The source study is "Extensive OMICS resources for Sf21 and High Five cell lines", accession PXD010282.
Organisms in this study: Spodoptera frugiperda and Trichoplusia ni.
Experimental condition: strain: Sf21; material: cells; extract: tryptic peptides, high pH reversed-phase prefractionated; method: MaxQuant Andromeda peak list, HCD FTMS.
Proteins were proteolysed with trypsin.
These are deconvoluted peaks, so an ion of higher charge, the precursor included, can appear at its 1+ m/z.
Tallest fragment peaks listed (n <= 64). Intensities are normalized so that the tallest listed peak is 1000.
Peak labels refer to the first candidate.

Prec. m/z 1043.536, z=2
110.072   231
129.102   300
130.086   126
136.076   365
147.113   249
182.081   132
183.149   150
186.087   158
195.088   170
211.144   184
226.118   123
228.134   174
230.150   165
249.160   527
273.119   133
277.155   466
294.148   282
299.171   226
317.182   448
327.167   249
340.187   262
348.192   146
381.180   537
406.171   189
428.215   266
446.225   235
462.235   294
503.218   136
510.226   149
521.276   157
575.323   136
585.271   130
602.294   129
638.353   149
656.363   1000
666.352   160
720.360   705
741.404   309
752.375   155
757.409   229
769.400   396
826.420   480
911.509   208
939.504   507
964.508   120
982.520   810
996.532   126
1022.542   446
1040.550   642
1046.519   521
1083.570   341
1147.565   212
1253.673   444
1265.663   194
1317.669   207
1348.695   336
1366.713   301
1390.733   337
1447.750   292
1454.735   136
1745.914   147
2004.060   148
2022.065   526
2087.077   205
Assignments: 147.113 y1 +K, 294.148 y2 +M(+15.99), 381.180 y3 +S, 510.226 y4 +E, 720.360 y6 +PL, 1046.519 y9 +PQT, 1147.565 y10 +T, 1317.669 y12 +GI, 1454.735 y13 +H, 277.155 b2 +YI, 348.192 b3 +A, 462.235 b4 +N, 575.323 b5 +L, 769.400 b7 +GH, 826.420 b8 +G, 939.504 b9 +I, 1040.550 b10 +T, 1265.663 b12 +PQ, 1366.713 b13 +T, 129.102 y1-18, 130.086 y1-17, 230.150 y2-64, 317.182 y3-64, 446.225 y4-64, 656.363 y6-64, 757.409 y7-64, 982.520 y9-64, 1083.570 y10-64, 1253.673 y12-64, 1390.733 y13-64, 1447.750 y14-64, 1745.914 y17-64, 752.375 b7-17, 1022.542 b10-18, 1348.695 b13-18, 249.160 a2, 741.404 a7, 911.509 a9, 183.149 int. PL-28, 186.087 int. AN, 195.088 int. GH, 211.144 int. PL, 226.118 int. PQ, 228.134 int. NL, 299.171 int. IAN, 327.167 int. TPQ, 340.187 int. PLE, 428.215 int. TPQT, 110.072 imm H, 136.076 imm Y
Best candidate: YIANLGHGITPQTPLESM(+15.99)K, secure, 99%
PTMs: oxidation on M18 | Molecular formula: C92H148N24O29S | Theoretical neutral mass: 2085.0565 Da | Matched intensity: 87% | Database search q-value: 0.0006